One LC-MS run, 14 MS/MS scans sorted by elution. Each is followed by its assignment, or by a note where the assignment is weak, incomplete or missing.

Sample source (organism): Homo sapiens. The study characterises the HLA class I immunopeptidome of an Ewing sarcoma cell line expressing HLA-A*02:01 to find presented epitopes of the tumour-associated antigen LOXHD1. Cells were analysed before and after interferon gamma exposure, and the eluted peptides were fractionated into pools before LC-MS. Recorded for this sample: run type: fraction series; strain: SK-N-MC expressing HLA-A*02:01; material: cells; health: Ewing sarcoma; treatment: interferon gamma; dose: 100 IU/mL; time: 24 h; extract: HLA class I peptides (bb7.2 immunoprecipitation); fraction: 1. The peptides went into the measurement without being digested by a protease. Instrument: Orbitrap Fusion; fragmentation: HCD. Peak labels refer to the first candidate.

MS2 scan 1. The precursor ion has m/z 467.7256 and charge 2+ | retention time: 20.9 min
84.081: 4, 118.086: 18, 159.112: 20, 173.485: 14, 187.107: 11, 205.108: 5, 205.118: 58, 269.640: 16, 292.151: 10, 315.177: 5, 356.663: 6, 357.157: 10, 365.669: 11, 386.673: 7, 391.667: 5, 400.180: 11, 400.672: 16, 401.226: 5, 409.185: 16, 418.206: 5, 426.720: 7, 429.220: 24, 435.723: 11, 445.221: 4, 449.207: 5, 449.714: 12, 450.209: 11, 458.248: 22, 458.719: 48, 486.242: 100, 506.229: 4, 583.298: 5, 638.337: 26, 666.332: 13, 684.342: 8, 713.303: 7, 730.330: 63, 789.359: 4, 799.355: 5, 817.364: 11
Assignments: b5 = 486.242, b7 = 730.330, y2 = 205.118, parent-H2O++ = 458.719, b4 = 429.220, a5 = 458.248, y1 = 118.086, b8-NH3++ = 400.672, b8++ = 409.185, b7-CH4SO = 666.332, b7++ = 365.669, y2-H2O = 187.107, b8 = 817.364, b8-H2O++ = 400.180, parent-CH4SO++ = 435.723, b6++ = 292.151, b7-NH3++ = 357.157, b7-NH3 = 713.303, b7-H2O++ = 356.663, a4 = 401.226, b3 = 315.177, b6 = 583.298, b8-H2O = 799.355, y4 = 449.207, y5 = 506.229
Proposed peptide: RTGNGPM[Oxidation]SV
Confidence: 0.99

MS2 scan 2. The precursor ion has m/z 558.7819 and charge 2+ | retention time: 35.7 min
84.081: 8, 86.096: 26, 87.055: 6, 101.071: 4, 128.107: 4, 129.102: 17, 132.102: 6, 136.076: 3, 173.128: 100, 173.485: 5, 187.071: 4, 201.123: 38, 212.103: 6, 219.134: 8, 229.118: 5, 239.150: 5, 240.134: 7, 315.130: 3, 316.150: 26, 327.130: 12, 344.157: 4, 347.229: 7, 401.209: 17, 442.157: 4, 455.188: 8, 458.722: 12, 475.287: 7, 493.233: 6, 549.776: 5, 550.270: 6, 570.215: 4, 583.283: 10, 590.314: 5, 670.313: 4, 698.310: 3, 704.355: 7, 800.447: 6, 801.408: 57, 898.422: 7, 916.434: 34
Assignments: a2 = 173.128, y7 = 801.408, b2 = 201.123, y8 = 916.434, immonium L/I = 86.096, b3 = 316.150, y7++ = 401.209, y8++ = 458.722, int(DPN) = 327.130, int(PNDQK) = 583.283, int(PNDQ) = 455.188, y2 = 219.134, immonium K-NH3 = 84.081, y3 = 347.229, y4 = 475.287, y6 = 704.355, b8 = 898.422, y1 = 132.102, immonium N = 87.055, int(PN) = 212.103, parent-NH3++ = 550.270, b9++ = 493.233, parent-H2O++ = 549.776, int(LD) = 229.118, y5 = 590.314, int(DPND) = 442.157, int(PNDQKS) = 670.313, immonium Q = 101.071
Proposed peptide: SLDPNDQKSL
Confidence: 0.99

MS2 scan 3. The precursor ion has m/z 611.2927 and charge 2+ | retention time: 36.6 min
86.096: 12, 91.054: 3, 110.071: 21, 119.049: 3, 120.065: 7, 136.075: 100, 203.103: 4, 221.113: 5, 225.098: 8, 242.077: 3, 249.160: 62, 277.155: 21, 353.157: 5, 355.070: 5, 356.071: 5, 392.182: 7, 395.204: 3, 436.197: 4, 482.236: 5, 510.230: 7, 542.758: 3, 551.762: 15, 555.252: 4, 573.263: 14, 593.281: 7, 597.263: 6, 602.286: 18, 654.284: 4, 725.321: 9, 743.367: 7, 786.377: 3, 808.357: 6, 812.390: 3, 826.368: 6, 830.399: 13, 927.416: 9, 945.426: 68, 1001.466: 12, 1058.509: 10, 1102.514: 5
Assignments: immonium Y = 136.075, y10 = 945.426, a2 = 249.160, b2 = 277.155, immonium H = 110.071, parent-H2O++ = 602.286, b11++ = 551.762, y6 = 573.263, y9 = 830.399, immonium L/I = 86.096, b10 = 1001.466, y11 = 1058.509, y10-H2O = 927.416, int(HS) = 225.098, y1 = 120.065, b3 = 392.182, y8 = 743.367, b11 = 1102.514, y2 = 221.113, int(HSGA) = 353.157, y2-H2O = 203.103, y6-H2O = 555.252, b7 = 786.377, int(SGIH) = 395.204, y9-H2O = 812.390, b11-H2O++ = 542.758
Proposed peptide: YLDSGIHSGATT
Confidence: 0.99

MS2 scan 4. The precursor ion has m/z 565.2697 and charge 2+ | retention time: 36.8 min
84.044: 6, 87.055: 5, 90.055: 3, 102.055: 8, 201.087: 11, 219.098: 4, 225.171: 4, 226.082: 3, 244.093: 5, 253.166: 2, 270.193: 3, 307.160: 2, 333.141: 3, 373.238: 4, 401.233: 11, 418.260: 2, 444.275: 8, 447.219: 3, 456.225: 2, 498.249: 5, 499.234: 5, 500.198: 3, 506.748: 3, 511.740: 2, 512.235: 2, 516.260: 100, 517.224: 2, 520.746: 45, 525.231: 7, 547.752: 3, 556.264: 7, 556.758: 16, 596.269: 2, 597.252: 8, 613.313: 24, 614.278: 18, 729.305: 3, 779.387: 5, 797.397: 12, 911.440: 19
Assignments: b4 = 516.260, b9++ = 520.746, b5 = 613.313, b8 = 911.440, y6 = 614.278, parent-NH3++ = 556.758, b7 = 797.397, y2-H2O = 201.087, b3 = 401.233, immonium E = 102.055, y6-NH3 = 597.252, int(PPSNE) = 525.231, parent-H2O++ = 556.264, immonium E-H2O = 84.044, immonium N = 87.055, int(NE) = 244.093, b4-H2O = 498.249, b7-H2O = 779.387, b4-NH3 = 499.234, y2 = 219.098, a3 = 373.238, y7 = 729.305, int(NE-H2O) = 226.082, b8-H2O++ = 447.219, y5-NH3 = 500.198, y1 = 90.055, y3 = 333.141, b2 = 270.193, b9-NH3++ = 512.235, b2-NH3 = 253.166, b9-H2O++ = 511.740, b8++ = 456.225, y6-H2O = 596.269, b5++ = 307.160, y5 = 517.224
Proposed peptide: RLMDPPSNEA
Confidence: 0.99

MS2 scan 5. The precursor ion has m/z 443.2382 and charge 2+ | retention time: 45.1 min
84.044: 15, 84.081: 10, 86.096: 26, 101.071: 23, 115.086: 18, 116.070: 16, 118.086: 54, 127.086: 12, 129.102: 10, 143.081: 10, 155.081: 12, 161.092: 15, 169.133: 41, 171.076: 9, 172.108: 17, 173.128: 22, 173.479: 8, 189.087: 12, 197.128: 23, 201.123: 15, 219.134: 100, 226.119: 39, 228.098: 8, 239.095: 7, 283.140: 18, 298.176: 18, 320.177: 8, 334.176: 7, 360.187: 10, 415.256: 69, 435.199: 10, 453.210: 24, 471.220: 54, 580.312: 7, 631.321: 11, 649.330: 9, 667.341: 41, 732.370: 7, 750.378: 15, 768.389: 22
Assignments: y2 = 219.134, y4 = 415.256, b5 = 471.220, y1 = 118.086, int(PV-CO) = 169.133, b7 = 667.341, int(PQ) = 226.119, b5-H2O = 453.210, int(PV) = 197.128, immonium Q = 101.071, b8 = 768.389, int(GPQ) = 283.140, int(PVT) = 298.176, b8-H2O = 750.378, a2 = 161.092, immonium Q-NH3 = 84.044, y2-H2O = 201.123, b2 = 189.087, int(GP-CO) = 127.086, int(GP) = 155.081, b2-H2O = 171.076, b7-H2O = 649.330, b3-H2O = 228.098
Proposed peptide: STGPQPVTV
Confidence: 0.95

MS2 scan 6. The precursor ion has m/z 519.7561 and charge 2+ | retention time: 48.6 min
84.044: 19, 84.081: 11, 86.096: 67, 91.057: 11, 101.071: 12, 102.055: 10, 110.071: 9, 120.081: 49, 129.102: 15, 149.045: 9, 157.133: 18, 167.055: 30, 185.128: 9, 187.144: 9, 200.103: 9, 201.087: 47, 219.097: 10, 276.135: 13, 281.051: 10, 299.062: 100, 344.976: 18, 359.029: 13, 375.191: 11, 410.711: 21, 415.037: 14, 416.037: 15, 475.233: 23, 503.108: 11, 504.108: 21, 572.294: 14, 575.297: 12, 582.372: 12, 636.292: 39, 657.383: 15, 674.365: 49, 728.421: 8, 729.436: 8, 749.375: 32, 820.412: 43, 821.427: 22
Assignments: immonium L/I = 86.096, immonium F = 120.081, y2-H2O = 201.087, b7 = 820.412, b5 = 636.292, b6 = 749.375, b8++ = 475.233, b7++ = 410.711, immonium E-H2O = 84.044, b5-CH4SO = 572.294, b6++ = 375.191, immonium E = 102.055, y2 = 219.097
Proposed peptide: RM[Oxidation]AFNIAEA
Confidence: 0.75
Next best: HM[Oxidation]LTHLAEA, probability 0.20

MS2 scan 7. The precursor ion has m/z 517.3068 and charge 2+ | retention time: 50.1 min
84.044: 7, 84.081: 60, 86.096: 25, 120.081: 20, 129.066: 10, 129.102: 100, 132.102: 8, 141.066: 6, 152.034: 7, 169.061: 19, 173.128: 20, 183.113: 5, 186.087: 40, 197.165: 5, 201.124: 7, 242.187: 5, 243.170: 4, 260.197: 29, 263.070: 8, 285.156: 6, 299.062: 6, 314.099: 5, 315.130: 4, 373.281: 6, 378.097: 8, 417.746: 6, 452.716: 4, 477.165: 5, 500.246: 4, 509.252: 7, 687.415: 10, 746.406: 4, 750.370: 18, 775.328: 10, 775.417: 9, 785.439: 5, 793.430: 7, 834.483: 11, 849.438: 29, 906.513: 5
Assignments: immonium K-NH3 = 84.081, y2 = 260.197, immonium L/I = 86.096, immonium F = 120.081, y1 = 132.102, immonium Q-NH3 = 84.044, b2 = 242.187, y2-NH3 = 243.170
Proposed peptide: KLAQDAFKI
Confidence: 0.60
Next best: KIMSLSNKL, probability 0.15; something else, probability 0.25
Likely interfering peptide: GQVDM[Oxidation]DIKL (2+, m/z 517.76): b2 = 186.087, b3 = 285.156, y3 = 373.281, y6 = 750.370, b7 = 775.328, y7 = 849.438

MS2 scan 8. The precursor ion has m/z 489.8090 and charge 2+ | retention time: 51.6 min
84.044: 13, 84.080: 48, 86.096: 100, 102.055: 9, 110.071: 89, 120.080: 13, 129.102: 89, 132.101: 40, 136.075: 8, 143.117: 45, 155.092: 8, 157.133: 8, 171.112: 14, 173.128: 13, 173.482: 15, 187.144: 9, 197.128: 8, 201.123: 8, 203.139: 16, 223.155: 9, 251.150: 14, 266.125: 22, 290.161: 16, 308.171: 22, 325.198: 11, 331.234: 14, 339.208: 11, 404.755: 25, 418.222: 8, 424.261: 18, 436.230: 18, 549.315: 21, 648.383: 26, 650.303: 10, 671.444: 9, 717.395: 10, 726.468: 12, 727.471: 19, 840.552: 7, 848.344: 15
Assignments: immonium L/I = 86.096, immonium H = 110.071, immonium K-NH3 = 84.080, a2 = 143.117, y1 = 132.101, b6 = 648.383, y7++ = 404.755, b3 = 308.171, int(HQ) = 266.125, b5 = 549.315, b8++ = 424.261, b4 = 436.230, b3-H2O = 290.161, y2 = 203.139, b2 = 171.112, y3 = 331.234, int(LH) = 251.150, immonium Q-NH3 = 84.044, int(LH-CO) = 223.155, y6 = 671.444, b4-H2O = 418.222
Proposed peptide: GLHQIVKAL
Confidence: 0.99

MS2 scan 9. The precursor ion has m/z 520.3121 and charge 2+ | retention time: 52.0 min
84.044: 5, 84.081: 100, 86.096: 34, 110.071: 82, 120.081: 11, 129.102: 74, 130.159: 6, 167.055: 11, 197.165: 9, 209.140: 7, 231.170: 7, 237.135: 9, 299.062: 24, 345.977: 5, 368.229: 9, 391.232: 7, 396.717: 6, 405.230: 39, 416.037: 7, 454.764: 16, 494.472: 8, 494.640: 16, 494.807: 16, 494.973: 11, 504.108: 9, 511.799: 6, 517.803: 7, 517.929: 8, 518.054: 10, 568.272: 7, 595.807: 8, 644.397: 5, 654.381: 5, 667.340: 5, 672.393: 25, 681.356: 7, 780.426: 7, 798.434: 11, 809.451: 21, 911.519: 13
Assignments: immonium K-NH3 = 84.081, immonium H = 110.071, b7++ = 405.230, immonium L/I = 86.096, b6 = 672.393, b7 = 809.451, b8++ = 454.764, y8 = 911.519, y7 = 798.434, y3 = 368.229, int(HV) = 237.135, y7-H2O = 780.426, y2 = 231.170, int(HV-CO) = 209.140, parent-NH3++ = 511.799, b7-NH3++ = 396.717, b6-H2O = 654.381, immonium E-H2O = 84.044, a6 = 644.397
Proposed peptide: KLETSLHVL
Confidence: 0.99

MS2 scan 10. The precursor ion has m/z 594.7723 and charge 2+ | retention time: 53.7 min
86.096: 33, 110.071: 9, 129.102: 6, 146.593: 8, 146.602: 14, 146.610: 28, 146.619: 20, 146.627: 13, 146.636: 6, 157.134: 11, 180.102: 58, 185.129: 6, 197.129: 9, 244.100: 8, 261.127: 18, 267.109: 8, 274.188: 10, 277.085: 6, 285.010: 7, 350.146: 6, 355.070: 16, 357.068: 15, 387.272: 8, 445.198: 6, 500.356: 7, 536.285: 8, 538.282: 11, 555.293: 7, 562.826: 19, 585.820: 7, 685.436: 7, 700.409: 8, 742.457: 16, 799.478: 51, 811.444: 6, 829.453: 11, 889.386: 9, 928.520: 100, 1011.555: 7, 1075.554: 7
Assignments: immonium L/I = 86.096, a2 = 157.134, y8 = 889.386, immonium H = 110.071, y8++ = 445.198, b2 = 185.129
Proposed peptide: AIDPFGHSPTM[Oxidation]
Confidence: 0.60
Next best: something else, probability 0.40
Likely interfering peptide: IM[Oxidation]EGGGQILRV (2+, m/z 594.83): b2 = 261.127, y2 = 274.188, y3 = 387.272, y4 = 500.356, y6 = 685.436, y7 = 742.457, y8 = 799.478, y9 = 928.520, y10 = 1075.554

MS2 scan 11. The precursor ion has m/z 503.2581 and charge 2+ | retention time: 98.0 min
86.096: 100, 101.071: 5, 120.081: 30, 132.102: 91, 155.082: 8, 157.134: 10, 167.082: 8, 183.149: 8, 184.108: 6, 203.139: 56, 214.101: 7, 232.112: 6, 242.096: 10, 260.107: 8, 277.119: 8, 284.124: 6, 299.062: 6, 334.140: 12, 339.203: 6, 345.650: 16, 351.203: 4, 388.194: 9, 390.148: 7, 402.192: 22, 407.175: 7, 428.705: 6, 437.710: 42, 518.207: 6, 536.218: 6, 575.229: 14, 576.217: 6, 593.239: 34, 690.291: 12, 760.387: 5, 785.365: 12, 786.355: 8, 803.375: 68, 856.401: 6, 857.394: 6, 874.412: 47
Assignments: immonium L/I = 86.096, y1 = 132.102, b7 = 803.375, y2 = 203.139, b8 = 874.412, b5 = 593.239, immonium F = 120.081, b5-H2O = 575.229, b7-H2O = 785.365, int(FEG) = 334.140, b6 = 690.291, b2-H2O = 242.096, b7-NH3 = 786.355, int(FE) = 277.119, b2 = 260.107, int(GP) = 155.082, b3 = 407.175, b3-NH3 = 390.148, b8-H2O = 856.401, a2 = 232.112, int(GPLA) = 339.203, int(EGP) = 284.124, b4-H2O = 518.207, b8-NH3 = 857.394, b5-NH3 = 576.217, b4 = 536.218, a1 = 101.071
Proposed peptide: QMFEGPLAL
Confidence: 0.99

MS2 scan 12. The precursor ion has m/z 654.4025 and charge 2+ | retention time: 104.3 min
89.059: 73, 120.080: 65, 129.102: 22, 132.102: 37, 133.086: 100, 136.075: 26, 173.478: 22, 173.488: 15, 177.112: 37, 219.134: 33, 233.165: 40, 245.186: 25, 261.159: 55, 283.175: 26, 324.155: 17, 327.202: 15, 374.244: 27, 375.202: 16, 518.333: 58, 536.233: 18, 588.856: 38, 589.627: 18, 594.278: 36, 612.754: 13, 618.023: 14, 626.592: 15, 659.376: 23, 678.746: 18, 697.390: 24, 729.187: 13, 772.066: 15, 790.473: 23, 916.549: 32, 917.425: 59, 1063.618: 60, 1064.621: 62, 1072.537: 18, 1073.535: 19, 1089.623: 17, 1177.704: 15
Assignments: immonium F = 120.080, b9 M+1 = 1064.621, b9 = 1063.618, b4 = 518.333, b10++ = 588.856, y1 = 132.102, b8 = 916.549, y3-H2O = 374.244, immonium Y = 136.075, y2 = 245.186, int(PSTLFL) = 659.376, y7 = 790.473
Proposed peptide: KILYPSTLFLL
Confidence: 0.90

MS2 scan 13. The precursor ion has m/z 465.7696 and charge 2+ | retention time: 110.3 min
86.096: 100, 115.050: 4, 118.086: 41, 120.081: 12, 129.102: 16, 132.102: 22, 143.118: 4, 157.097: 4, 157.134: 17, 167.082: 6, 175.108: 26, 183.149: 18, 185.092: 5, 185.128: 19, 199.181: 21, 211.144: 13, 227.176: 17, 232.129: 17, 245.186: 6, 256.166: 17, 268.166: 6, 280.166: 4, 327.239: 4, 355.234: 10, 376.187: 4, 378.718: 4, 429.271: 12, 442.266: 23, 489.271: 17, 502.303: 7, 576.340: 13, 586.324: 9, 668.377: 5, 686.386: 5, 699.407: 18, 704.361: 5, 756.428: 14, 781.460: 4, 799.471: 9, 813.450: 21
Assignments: immonium L/I = 86.096, y1 = 118.086, y2 = 175.108, y5 = 442.266, a2 = 199.181, b8 = 813.450, b6 = 699.407, int(PL-CO) = 183.149, y3 = 232.129, b4 = 489.271, b2 = 227.176, b7 = 756.428, int(PL) = 211.144, immonium F = 120.081, b5 = 586.324, int(PLG) = 268.166, y7 = 704.361, y2-H2O = 157.097, int(LFD) = 376.187, int(GG) = 115.050
Proposed peptide: LLFDPLGGV
Confidence: 0.99
Likely interfering peptide: ALAVFPSLL (2+, m/z 465.79): y1 = 132.102, b2 = 185.128, y2 = 245.186, b3 = 256.166, b4 = 355.234, y4 = 429.271, b5 = 502.303, y5 = 576.340, b7 = 686.386, b8 = 799.471

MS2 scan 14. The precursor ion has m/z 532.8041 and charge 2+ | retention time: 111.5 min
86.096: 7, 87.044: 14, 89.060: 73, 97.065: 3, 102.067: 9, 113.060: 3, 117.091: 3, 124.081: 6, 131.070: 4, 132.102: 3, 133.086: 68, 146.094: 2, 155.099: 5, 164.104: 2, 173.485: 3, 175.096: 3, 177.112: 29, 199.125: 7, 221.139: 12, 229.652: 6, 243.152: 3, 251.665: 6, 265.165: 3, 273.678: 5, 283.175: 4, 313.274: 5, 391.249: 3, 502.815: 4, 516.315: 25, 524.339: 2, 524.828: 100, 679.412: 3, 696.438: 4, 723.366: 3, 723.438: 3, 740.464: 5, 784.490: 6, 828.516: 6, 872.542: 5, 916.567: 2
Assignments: immonium L/I = 86.096, b6 = 723.366, y1 = 132.102
Proposed peptide: [Gln->pyro-Glu]-QLQEQLPLI
Confidence: 0.90